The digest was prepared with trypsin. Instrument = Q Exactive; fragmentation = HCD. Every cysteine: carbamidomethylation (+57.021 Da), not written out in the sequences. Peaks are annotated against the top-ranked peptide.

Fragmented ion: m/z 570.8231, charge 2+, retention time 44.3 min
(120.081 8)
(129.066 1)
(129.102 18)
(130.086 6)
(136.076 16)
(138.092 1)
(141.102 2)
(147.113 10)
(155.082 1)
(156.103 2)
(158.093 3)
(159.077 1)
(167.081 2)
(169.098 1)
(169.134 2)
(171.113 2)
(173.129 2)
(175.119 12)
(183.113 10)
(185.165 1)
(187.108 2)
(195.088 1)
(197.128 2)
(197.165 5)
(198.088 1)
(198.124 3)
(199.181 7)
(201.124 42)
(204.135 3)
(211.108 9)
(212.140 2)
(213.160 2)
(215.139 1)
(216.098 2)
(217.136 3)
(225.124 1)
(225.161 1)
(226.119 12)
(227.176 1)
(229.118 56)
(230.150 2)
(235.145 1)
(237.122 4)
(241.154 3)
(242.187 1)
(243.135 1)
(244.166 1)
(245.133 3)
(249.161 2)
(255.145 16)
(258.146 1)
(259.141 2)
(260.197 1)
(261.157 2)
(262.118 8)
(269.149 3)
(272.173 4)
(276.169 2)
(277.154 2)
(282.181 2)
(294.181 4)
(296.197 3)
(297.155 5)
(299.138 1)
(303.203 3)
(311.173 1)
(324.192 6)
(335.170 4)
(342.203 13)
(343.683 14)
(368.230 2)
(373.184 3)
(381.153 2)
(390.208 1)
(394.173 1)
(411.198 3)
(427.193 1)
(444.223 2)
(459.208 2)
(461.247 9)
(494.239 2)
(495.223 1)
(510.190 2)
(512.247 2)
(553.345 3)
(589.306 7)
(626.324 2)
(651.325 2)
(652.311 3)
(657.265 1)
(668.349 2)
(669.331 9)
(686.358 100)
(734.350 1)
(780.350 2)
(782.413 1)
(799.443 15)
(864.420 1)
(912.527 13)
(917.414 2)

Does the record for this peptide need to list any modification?
Negative.

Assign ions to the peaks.
- 175.119: y1
- 276.169: y2
- 390.208: y3
- 461.247: y4
- 589.306: y5
- 686.358: y6
- 343.683: y6^2
- 799.443: y7
- 912.527: y8
- 229.118: b2
- 342.203: b3
- 158.093: y1-NH3
- 259.141: y2-NH3
- 373.184: y3-NH3
- 444.223: y4-NH3
- 668.349: y6-H2O
- 669.331: y6-NH3
- 335.170: y6-NH3^2
- 782.413: y7-NH3
- 211.108: b2-H2O
- 324.192: b3-H2O
- 201.124: a2
- 185.165: int(VI-CO)
- 198.088: int(NT-H2O)
- 198.124: int(PQ-CO)
- 199.181: int(II-CO)
- 213.160: int(VI)
- 216.098: int(NT)
- 226.119: int(PQ)
- 227.176: int(II)
- 297.155: int(PQA)
- 411.198: int(PQAN)
- 512.247: int(PQANT)

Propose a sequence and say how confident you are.
EVIIPQANTR
Match probability: 0.99
Next best: nothing close

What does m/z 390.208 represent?
The ion y3 gives the peak at m/z 390.208; it corresponds to the last 3 residues (NTR), charge 1+.